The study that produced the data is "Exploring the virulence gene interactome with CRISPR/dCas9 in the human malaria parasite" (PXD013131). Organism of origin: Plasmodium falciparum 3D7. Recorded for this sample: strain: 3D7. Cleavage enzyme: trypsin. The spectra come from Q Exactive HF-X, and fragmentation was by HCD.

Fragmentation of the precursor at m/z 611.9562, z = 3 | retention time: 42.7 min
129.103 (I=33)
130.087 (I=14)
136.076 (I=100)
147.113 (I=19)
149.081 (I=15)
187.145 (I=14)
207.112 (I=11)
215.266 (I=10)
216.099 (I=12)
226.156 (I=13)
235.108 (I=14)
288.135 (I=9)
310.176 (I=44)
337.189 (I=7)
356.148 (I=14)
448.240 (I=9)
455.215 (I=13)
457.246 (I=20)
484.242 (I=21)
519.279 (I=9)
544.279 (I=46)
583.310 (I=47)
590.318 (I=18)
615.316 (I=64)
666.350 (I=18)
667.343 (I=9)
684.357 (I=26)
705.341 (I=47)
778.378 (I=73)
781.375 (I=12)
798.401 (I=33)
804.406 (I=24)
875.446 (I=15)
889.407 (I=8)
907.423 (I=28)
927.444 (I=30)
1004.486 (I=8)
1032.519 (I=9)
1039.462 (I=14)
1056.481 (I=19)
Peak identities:
* 147.113 = y1 +K
* 310.176 = y2 +Y
* 457.246 = y3 +F
* 544.279 = y4 +S
* 615.316 = y5 +A
* 778.378 = y6 +Y
* 907.423 = y7 +E
* 226.156 = b2 +KP
* 484.242 = b4 +EE
* 583.310 = b5 +V
* 684.357 = b6 +T
* 798.401 = b7 +N
* 927.444 = b8 +E
* 1056.481 = b9 +E
* 129.103 = y1-18
* 130.087 = y1-17
* 889.407 = y7-18
* 337.189 = b3-18
* 666.350 = b6-18
* 781.375 = b7-17
* 1039.462 = b9-17
* 207.112 = internal-YA-28
* 216.099 = internal-TN
* 235.108 = internal-YA
* 356.148 = internal-PEE
* 455.215 = internal-PEEV
* 136.076 = immonium Y
Match: KPEEVTNEEYASFYK
Assignment confidence: very high
Modified residues: none
Formula: C83H120N18O29
Matched intensity: 79%
Backbone bonds with an ion: 12 of 14
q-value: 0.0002
Protein: Heat shock protein 90 (PF3D7_0708400, Q8IC05)
Taxon: Plasmodium falciparum
Observed mass: 1832.847 Da
Likely also present: TLKGETTTEAVDAATAEK (3+), giving y4 448.240, y5 519.279, y6 590.318, y7 705.341, y9 875.446, y10 1004.486, b10 1032.519